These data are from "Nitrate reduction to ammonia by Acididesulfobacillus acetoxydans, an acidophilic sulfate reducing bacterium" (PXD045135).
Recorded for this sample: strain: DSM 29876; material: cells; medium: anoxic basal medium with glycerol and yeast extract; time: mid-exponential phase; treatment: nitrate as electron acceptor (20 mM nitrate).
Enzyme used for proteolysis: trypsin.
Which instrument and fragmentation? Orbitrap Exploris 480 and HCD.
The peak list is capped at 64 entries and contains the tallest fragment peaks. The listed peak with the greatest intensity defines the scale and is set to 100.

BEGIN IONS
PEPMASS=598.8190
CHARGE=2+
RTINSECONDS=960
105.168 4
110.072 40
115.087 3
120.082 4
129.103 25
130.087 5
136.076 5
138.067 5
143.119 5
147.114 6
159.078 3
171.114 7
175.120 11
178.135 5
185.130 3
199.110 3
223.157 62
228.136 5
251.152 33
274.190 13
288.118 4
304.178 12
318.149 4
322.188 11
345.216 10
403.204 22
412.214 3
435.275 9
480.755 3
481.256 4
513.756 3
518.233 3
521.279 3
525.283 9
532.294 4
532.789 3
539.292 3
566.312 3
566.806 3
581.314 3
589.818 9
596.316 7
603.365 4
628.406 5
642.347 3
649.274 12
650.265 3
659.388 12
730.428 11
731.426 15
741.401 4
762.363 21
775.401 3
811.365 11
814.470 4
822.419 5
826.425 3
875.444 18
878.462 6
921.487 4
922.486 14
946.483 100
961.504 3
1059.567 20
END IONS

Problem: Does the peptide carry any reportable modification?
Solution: No modification to report.

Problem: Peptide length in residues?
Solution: It contains 11 residues.

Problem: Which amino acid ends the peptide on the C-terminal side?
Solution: R (arginine).

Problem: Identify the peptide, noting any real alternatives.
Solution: HIAIIMDGNGR (confidence 99%)

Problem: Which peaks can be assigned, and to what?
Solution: 110.07: H immonium | 175.12: y(1) | 185.13: int(IA) | 223.16: a(2) | 251.15: b(2) | 304.18: b(3)-H2O | 322.19: b(3) | 403.20: y(4) | 435.28: b(4) | 518.23: y(5) | 521.28: y(10)-H2O++ | 589.82: precursor-H2O++ | 649.27: y(6) | 762.36: y(7) | 875.44: y(8) | 946.48: y(9) | 1059.57: y(10)

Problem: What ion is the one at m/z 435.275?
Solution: The peak at m/z 435.275 is the ion b(4), which here means the first 4 residues (HIAI), charge 1+.